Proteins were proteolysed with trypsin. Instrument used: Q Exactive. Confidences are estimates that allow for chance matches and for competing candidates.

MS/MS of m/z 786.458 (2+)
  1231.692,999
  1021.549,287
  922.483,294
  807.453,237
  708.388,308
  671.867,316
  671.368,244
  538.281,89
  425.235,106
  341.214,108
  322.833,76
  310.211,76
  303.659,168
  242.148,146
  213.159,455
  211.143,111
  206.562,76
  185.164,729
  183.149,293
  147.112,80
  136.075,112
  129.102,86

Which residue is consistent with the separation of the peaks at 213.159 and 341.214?
The match is glutamine (Q): gap 128.055, residue mass 128.059.

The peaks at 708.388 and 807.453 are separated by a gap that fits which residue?
gap=99.065; residue=valine (V); residue mass=99.068

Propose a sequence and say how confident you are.
1. VLQPIVDVGLEYVK (confidence 99%)

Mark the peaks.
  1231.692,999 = y11
  1021.549,287 = y9
  922.483,294 = y8
  807.453,237 = y7
  708.388,308 = y6
  671.867,316 = y12-NH3^2+
  671.368,244 = y12-H2O^2+
  538.281,89 = y4
  425.235,106 = internal PIVD
  341.214,108 = b3
  322.833,76 = unassigned
  310.211,76 = internal PIV
  303.659,168 = unassigned
  242.148,146 = internal LQ
  213.159,455 = b2
  211.143,111 = internal PI
  206.562,76 = unassigned
  185.164,729 = a2
  183.149,293 = internal PI-CO
  147.112,80 = y1
  136.075,112 = Y immonium
  129.102,86 = y1-H2O

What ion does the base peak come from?
The identity of the m/z 1231.692 peak is y11: the last 11 residues (PIVDVGLEYVK), charge 1+.

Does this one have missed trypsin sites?
No.

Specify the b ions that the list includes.
b2 and b3.

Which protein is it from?
UvrABC system protein A (uvrA, A0A2S8IHH3, Burkholderia cepacia), residues 842 to 855; the same sequence is also encoded elsewhere (other genes: 16).